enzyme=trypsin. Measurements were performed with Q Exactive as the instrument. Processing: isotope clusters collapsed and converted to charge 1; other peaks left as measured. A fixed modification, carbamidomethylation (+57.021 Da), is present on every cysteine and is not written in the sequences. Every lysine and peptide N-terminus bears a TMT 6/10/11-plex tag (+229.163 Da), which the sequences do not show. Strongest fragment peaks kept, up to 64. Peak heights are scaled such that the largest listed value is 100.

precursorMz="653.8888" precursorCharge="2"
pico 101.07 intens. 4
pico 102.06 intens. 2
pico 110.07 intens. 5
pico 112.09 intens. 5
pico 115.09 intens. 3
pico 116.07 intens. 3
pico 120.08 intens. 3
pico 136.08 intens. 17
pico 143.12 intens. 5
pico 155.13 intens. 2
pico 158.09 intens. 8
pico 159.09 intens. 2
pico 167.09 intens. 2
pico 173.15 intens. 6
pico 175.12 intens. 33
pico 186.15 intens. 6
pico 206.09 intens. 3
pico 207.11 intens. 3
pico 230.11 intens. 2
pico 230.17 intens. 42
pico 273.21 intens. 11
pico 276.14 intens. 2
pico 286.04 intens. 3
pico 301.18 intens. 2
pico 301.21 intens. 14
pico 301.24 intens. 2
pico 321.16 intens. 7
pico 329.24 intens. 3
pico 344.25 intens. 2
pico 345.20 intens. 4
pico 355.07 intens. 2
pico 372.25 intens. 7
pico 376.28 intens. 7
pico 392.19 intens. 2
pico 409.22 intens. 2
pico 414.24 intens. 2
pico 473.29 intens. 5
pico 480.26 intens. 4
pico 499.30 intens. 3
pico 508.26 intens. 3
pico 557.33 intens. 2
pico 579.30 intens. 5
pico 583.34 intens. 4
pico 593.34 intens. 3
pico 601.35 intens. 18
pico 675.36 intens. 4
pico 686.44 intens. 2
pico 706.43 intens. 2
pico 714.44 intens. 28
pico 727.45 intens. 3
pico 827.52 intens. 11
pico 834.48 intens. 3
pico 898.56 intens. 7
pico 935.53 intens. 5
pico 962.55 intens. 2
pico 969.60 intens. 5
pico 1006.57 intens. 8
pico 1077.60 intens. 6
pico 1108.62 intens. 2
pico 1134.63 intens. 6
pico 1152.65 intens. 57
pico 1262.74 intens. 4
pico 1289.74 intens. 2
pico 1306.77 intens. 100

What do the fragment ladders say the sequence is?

The 2+ precursor at m/z 653.8888 corresponds to a neutral mass of 1305.763 Da.

y series, read from the C-terminus, starting from water plus a proton (19.018):
y1 175.12: +156.10 = R
y3 409.22: +234.10 = perhaps A + Y, or F + S, or H + P (order unknown)
y4 480.26: +71.04 = A
y5 593.34: +113.08 = L/I
y6 706.43: +113.09 = L/I
y7 834.48: +128.05 = Q
y8 935.53: +101.05 = T
y9 1006.57: +71.04 = A
Gap from the last y ion to MH+: 300.20 = A with the terminal +229.16

Start at 1.007 (a proton) and follow the b series from the N-terminus:
b1 301.21: +300.20 = A with the terminal +229.16
b2 372.25: +71.04 = A
b3 473.29: +101.04 = T
b4 601.35: +128.06 = Q
b5 714.44: +113.09 = L/I
b6 827.52: +113.08 = L/I
b7 898.56: +71.04 = A
b8 969.60: +71.04 = A
Remainder from the last b ion to MH+ minus water: 319.16 = perhaps R + Y (order unknown)

Given the precursor mass, the b ion at 969.60 and the y ion at 175.12 break bonds that are 163.06 apart: Y

The peptide comes out as AATQLIAAYR, calculated mass 1305.761 Da. The masses do not tell L from I, so that choice is not read from the ladders.

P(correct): 99%
Labelled peaks: 101.07 [imm Q], 112.09 [imm R-NH3], 136.08 [imm Y], 158.09 [y1-NH3+], 175.12 [y1+], 230.17 [cleaved tag], 273.21 [a1+], 301.21 [b1+], 321.16 [y2-NH3+], 344.25 [a2+], 372.25 [b2+], 392.19 [y3-NH3+], 409.22 [y3+], 414.24 [int(ATQL)], 473.29 [b3+], 480.26 [y4+], 583.34 [b4-H2O+], 593.34 [y5+], 601.35 [b4+], 686.44 [a5+], 706.43 [y6+], 714.44 [b5+], 827.52 [b6+], 834.48 [y7+], 898.56 [b7+], 935.53 [y8+], 969.60 [b8+], 1006.57 [y9+], 1306.77 [p+]